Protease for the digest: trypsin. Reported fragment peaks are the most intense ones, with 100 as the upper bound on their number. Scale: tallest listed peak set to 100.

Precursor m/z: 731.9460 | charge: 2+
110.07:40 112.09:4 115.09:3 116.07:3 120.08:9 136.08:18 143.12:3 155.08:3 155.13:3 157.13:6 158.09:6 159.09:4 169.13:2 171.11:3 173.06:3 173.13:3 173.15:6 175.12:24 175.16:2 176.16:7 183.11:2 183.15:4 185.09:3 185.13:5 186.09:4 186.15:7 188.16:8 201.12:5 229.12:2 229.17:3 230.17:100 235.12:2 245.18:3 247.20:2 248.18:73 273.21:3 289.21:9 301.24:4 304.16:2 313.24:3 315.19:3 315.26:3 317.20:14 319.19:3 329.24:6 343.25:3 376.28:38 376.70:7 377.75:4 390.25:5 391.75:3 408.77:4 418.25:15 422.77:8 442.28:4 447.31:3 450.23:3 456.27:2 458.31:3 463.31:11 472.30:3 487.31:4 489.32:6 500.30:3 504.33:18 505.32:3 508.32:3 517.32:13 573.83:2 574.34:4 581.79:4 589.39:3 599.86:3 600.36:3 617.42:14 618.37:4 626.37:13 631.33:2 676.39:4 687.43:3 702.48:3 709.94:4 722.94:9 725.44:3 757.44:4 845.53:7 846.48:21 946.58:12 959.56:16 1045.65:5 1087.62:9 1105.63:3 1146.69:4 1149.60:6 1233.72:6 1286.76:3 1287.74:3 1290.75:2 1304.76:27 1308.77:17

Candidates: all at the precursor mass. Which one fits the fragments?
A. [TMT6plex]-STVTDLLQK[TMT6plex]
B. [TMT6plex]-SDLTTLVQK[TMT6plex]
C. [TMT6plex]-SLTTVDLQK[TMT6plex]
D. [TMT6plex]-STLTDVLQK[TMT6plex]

Option A, [TMT6plex]-STVTDLLQK[TMT6plex].

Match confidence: almost certain
Ions assigned:
* 376.28 = y1
* 504.33 = y2
* 617.42 = y3
* 845.53 = y5
* 946.58 = y6
* 1045.65 = y7
* 1146.69 = y8
* 317.20 = b1
* 418.25 = b2
* 517.32 = b3
* 618.37 = b4
* 846.48 = b6
* 959.56 = b7
* 1087.62 = b8
* 487.31 = y2-NH3
* 289.21 = a1
* 390.25 = a2
* 489.32 = a3
* 722.94 = prec-H2O(2+)
* 230.17 = tag ion